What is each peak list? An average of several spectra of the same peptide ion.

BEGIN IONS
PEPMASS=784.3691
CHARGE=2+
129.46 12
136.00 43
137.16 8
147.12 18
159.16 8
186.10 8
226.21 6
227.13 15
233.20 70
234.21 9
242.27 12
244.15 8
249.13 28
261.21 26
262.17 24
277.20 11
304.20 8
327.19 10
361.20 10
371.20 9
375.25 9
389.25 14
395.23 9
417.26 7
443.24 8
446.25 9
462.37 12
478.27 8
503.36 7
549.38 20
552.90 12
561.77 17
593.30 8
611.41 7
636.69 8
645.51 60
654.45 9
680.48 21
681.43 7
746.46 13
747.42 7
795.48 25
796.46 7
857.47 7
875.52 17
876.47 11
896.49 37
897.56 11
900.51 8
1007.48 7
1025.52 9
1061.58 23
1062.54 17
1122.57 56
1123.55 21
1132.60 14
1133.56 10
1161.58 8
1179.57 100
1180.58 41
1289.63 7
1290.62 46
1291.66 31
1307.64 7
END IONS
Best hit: FLQGPETDMSTVDK - 99%
Mods: none; Chemical formula: C67H106N16O25S; Theoretical neutral mass: 1566.7236 Da; Bond coverage: 11 of 13
Interpreted peaks: y1 at 147.12; y2 at 262.17; y4 at 462.37; y5 at 549.38; y6 at 680.48; y7 at 795.48; y8 at 896.49; y9 at 1025.52; y10 at 1122.57; y10(2+) at 561.77; y11 at 1179.57; y12 at 1307.64; b2 at 261.21; b3 at 389.25; b4 at 446.25; y9-18 at 1007.48; y10-18(2+) at 552.90; y11-18 at 1161.58; y12-17 at 1290.62; y12-18(2+) at 645.51; b3-18 at 371.20; a2 at 233.20; y3 or a3 at 361.20; b6-18 or y12(2+) at 654.45; y6 iso1 at 681.43; y7 iso1 at 796.46; y8 iso1 at 897.56; y10 iso1 at 1123.55; y11 iso1 at 1180.58; y12-17 iso1 at 1291.66

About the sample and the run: The sample under study is from Zea mays. Acquired with HCD fragmentation. MS2 resolution: low (0.5 m/z tolerance).